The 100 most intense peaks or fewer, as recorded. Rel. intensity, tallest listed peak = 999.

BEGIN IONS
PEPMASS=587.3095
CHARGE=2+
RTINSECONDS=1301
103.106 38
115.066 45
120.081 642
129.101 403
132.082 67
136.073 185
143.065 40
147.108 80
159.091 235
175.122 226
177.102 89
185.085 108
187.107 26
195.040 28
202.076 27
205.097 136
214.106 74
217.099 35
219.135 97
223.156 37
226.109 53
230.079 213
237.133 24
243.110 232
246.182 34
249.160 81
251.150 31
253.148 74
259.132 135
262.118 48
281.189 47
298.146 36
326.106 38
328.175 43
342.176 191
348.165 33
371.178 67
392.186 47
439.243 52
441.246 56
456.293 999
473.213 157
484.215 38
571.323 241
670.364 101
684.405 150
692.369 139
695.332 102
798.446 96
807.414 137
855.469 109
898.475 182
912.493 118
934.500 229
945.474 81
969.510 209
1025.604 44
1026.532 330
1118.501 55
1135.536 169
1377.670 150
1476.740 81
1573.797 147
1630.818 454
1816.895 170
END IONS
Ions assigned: 456.293 y4, 571.323 y5 +D, 684.405 y6 +L, 798.446 y7 +N, 855.469 y8 +G, 912.493 y9 +G, 969.510 y10 +G, 1026.532 y11 +G, 205.097 b2 +FG, 262.118 b3 +G, 177.102 a2, 342.176 internal-GGNL, 120.081 F immonium
First choice: FGGGGNLDPALR (probable, 90%)
Modifications: none | Elemental formula: C51H80N16O16 | Calculated mass: 1172.5938 Da | Precursor mass error: +9.0 ppm | Share of listed intensity explained: 38% | Cleavages seen: 8 of 11 | Residues the ladder does not order: P9-R12

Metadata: Protease used: trypsin.